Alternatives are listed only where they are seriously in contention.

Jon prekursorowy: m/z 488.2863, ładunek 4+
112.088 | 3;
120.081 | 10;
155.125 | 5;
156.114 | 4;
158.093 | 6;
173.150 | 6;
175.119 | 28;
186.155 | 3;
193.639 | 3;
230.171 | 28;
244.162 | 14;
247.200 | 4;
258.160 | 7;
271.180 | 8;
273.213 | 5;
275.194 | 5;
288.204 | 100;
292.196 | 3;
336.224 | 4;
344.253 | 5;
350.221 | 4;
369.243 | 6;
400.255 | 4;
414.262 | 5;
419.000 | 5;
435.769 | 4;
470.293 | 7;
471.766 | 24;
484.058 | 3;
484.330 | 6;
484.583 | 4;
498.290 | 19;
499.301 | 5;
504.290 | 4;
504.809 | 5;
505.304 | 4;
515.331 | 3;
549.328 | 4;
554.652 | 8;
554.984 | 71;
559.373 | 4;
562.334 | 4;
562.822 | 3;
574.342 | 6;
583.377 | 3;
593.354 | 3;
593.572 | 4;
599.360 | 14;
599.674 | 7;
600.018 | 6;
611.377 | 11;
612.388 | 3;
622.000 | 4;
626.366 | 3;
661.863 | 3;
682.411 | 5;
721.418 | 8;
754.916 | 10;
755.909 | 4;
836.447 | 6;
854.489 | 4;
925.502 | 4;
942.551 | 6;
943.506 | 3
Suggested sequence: (+229.16)-REIAQDFK(+229.16)TDLR (confident)
PTMs: a TMT 6/10/11-plex tag on the N-terminus and a TMT 6/10/11-plex tag on K8 | Calculated mass: 1949.1100 Da | Error: +3.1 ppm | Matched intensity: 60% | Neutral mass: 1949.116 Da | Specificity: one end was not made by the enzyme | Order not shown by the fragments: Q5-D6, F7-D10
Assigned peaks: 112.088 Imm-R-NH3 | 120.081 Imm-F | 158.093 y1-NH3 | 175.119 y1 | 193.639 b1²⁺ | 230.171 cleaved tag | 258.160 b2²⁺ | 271.180 y2-NH3 | 288.204 y2 | 350.221 b4²⁺ | 471.766 b6²⁺ | 498.290 b2-NH3 | 504.809 y6²⁺ | 554.984 b10³⁺ | 574.342 internal K(+229.16)TD | 611.377 b3-NH3 | 661.863 y9²⁺ | 682.411 b4-NH3 | 925.502 b6-NH3

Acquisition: Organisms in this study: Homo sapiens and Rattus norvegicus. Protease: Arg-C. Acquisition details: instrument Orbitrap Fusion Lumos, fragmentation HCD.